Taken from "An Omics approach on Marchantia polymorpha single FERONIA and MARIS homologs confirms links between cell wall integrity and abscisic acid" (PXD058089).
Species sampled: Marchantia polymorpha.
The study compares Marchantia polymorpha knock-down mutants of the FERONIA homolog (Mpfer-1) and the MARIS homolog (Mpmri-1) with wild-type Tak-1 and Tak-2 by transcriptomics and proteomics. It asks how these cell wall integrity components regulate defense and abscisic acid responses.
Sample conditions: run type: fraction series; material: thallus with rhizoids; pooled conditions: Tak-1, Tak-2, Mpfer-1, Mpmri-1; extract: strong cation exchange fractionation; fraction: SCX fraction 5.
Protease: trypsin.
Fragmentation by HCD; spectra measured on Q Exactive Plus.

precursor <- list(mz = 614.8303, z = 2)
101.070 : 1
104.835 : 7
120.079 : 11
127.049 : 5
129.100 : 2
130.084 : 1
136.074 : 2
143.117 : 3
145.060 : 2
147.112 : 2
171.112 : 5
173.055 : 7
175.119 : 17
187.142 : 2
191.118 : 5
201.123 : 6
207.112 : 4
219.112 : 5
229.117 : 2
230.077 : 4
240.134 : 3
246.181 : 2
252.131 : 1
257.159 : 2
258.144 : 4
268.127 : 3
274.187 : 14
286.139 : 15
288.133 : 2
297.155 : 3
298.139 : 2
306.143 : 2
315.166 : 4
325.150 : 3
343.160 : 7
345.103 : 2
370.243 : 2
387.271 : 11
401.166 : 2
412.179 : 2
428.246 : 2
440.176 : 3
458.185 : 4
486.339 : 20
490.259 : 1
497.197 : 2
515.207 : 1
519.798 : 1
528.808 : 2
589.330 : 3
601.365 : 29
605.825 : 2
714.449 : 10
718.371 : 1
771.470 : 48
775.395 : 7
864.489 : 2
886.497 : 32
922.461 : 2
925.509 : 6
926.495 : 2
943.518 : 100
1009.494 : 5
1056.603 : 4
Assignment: GDIGDGLDVLVR
How sure: 0.99
Calculated monoisotopic mass: 1227.6459 Da | Precursor error: +0.1 ppm | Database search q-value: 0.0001 | From protein: GTP cyclohydrolase II domain-containing protein (AXG93_2402s1330, A0A176VTD7) | Taxon: Marchantia polymorpha | Order not fixed by the main ion series: G1-D2
Labelled peaks:
143.117	int. IG-CO
145.060	a2
171.112	int. IG
173.055	b2
175.119	y1
201.123	int. DI-CO
229.117	int. DI
230.077	int. GDG
257.159	y2-NH3
258.144	a3
268.127	b3-H2O
274.187	y2
286.139	b3
315.166	a4
325.150	b4-H2O
343.160	b4
370.243	y3-NH3
387.271	y3
401.166	int. DIGD
440.176	b5-H2O
458.185	b5
486.339	y4
497.197	b6-H2O
515.207	b6
519.798	y10-H2O(2+)
528.808	y10(2+)
601.365	y5
605.825	precursor-H2O(2+)
714.449	y6
771.470	y7
886.497	y8
925.509	y9-H2O
926.495	y9-NH3
943.518	y9
1056.603	y10